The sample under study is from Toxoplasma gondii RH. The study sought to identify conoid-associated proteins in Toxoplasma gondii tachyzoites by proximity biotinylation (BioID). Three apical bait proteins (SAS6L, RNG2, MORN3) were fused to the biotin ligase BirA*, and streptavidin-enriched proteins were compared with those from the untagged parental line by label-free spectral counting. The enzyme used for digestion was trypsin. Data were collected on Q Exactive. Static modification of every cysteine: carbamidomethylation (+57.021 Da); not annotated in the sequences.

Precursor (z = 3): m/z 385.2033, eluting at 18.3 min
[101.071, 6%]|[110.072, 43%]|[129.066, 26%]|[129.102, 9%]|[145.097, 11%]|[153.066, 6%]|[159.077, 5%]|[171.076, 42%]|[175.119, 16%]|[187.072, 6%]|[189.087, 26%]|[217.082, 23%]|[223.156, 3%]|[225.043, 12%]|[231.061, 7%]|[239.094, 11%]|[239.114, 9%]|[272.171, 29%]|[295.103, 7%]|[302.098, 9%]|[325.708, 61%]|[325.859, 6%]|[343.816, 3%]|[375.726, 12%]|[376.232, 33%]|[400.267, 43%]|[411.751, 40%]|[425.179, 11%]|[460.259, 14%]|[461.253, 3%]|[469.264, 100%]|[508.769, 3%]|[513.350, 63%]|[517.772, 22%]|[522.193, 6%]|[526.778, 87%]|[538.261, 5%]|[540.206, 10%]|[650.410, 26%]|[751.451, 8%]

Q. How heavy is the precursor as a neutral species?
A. In daltons, 1152.588, from (m/z − 1.00728) × 3.

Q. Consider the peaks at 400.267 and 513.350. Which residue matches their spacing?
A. Peak-to-peak difference 113.083; matches leucine or isoleucine (L/I), residue mass 113.084.

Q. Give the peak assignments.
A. [(175.12, "y1+ +R"), (272.17, "y2+ +P"), (400.27, "y3+ +K"), (513.35, "y4+ +I"), (650.41, "y5+ +H"), (325.71, "y5++"), (751.45, "y6+ +T"), (376.23, "y6++"), (411.75, "y7++ +A"), (469.26, "y8++ +D"), (526.78, "y9++ +D"), (217.08, "b2+ +TD"), (460.26, "y8-H2O++"), (517.77, "y9-H2O++"), (189.09, "a2+"), (159.08, "int(DA-CO)"), (187.07, "int(DA)"), (231.06, "int(DD)"), (239.11, "int(TH)"), (302.10, "int(DDA)"), (425.18, "int(DATH)"), (110.07, "H immonium")]

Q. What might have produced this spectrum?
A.
1. TDDATHIKPR	0.99

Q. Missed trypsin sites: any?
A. Count: 0.